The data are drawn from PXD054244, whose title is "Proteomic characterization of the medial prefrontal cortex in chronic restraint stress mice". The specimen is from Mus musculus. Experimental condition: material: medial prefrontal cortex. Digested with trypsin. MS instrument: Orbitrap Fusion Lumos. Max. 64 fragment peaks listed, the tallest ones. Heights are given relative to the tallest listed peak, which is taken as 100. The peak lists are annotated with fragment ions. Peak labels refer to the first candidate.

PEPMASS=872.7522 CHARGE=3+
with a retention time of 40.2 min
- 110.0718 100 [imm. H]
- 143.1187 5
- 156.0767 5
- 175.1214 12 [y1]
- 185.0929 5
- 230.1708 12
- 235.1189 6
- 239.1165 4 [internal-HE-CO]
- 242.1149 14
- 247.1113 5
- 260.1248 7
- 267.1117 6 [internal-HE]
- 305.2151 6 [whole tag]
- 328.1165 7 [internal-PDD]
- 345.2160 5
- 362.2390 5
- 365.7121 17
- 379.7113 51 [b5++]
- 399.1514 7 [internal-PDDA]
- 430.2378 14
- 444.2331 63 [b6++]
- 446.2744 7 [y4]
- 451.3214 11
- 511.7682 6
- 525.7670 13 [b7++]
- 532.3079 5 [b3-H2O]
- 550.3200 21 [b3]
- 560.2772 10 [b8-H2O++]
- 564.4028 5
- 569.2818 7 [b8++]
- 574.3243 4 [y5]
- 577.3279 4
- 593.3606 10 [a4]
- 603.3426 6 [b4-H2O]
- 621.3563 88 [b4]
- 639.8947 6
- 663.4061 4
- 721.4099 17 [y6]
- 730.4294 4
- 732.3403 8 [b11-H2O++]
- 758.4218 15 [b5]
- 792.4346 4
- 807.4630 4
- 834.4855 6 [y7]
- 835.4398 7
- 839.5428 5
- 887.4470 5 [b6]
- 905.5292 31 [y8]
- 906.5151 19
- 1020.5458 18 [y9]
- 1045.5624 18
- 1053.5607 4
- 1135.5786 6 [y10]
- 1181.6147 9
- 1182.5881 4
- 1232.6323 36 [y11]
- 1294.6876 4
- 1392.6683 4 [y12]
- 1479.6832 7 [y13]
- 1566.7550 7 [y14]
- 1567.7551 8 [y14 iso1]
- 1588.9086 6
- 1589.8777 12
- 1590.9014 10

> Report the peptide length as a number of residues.
Its length is 21 residues.

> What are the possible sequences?
[+304.2071]-SGTAHEYSSC[+57.0215]PDDAIFQSLAR [99%]